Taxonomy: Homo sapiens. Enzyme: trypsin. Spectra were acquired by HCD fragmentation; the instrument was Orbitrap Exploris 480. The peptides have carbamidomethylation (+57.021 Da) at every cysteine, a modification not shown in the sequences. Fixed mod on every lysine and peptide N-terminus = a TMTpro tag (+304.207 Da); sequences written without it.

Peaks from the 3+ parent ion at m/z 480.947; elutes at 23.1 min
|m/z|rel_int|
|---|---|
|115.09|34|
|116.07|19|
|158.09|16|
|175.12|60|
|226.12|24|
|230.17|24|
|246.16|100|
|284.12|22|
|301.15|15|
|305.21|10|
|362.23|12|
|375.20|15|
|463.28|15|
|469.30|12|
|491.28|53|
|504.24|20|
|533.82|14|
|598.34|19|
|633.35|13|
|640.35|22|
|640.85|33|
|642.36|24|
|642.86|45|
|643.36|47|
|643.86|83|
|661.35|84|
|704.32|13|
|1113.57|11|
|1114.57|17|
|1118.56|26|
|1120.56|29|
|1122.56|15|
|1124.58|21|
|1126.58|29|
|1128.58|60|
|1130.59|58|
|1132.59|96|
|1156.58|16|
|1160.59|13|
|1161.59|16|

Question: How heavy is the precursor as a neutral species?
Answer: 1439.819 Da, the result of (m/z minus 1.00728) times 3.

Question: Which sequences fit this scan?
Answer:
#1 KAEEEAR, probability 99%

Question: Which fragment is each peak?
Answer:
mz,ion
158.09,y1-NH3
175.12,y1
246.16,y2
305.21,cleaved tag
375.20,y3
469.30,b3²⁺
504.24,y4
533.82,b4²⁺
598.34,b5²⁺
704.32,y6

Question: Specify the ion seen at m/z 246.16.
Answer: At m/z 246.16: y2, corresponding to the last 2 residues (AR), charge 1+.